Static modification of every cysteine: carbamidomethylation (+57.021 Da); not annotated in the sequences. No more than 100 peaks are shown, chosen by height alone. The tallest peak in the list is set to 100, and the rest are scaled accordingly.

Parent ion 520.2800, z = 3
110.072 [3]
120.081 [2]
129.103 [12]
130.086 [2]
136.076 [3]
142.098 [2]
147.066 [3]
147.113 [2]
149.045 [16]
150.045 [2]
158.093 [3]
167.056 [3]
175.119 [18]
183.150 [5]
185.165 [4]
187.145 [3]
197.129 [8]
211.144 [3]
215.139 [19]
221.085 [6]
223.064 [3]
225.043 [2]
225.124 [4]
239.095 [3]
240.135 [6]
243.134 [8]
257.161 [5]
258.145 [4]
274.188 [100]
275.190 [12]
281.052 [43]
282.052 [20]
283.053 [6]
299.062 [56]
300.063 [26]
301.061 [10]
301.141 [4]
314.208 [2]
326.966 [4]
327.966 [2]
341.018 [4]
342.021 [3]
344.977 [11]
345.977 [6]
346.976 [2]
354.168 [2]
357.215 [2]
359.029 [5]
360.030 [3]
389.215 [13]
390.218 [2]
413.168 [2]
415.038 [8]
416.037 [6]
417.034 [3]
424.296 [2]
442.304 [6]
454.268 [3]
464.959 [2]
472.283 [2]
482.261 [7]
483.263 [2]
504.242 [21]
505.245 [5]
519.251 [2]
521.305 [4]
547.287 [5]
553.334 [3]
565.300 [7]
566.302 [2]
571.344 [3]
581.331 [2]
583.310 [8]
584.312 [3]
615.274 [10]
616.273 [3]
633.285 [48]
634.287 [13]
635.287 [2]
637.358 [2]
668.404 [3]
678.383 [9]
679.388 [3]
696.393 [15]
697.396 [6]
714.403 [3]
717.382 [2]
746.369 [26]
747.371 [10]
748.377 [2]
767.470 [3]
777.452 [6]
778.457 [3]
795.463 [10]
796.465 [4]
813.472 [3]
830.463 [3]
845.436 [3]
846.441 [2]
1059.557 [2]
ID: ELEKTLVIEDDVR
Conf.: 90%
Modifications: none | Error: -4.4 ppm | Matched intensity: 51% | Bonds covered: 8 of 12 | Protein match: Procollagen galactosyltransferase 2 (COLGALT2, Q8IYK4) | Position in protein: 428-440 | Measured neutral mass: 1557.818 Da
Peak assignments: 175.12 = y1, 274.19 = y2, 389.22 = y3, 504.24 = y4, 633.29 = y5, 746.37 = y6, 845.44 = y7, 243.13 = b2, 714.40 = b6, 813.47 = b7, 158.09 = y1-NH3, 257.16 = y2-NH3, 615.27 = y5-H2O, 225.12 = b2-H2O, 354.17 = b3-H2O, 482.26 = b4-H2O, 583.31 = b5-H2O, 696.39 = b6-H2O, 795.46 = b7-H2O, 215.14 = a2, 240.14 = int(EK-H2O), 258.15 = int(EK), 314.21 = int(TLV), 442.30 = int(KTLV), 275.19 = y2 13C, 390.22 = y3 13C, 483.26 = b4-H2O 13C, 505.25 = y4 13C, 584.31 = b5-H2O 13C, 616.27 = y5-H2O 13C, 634.29 = y5 13C, 635.29 = y5 13C2, 697.40 = b6-H2O 13C, 747.37 = y6 13C, 748.38 = y6 13C2, 796.47 = b7-H2O 13C, 846.44 = y7 13C

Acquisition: The specimen is from Homo sapiens. The proteins underwent trypsin digestion. Fragmentation was carried out by HCD.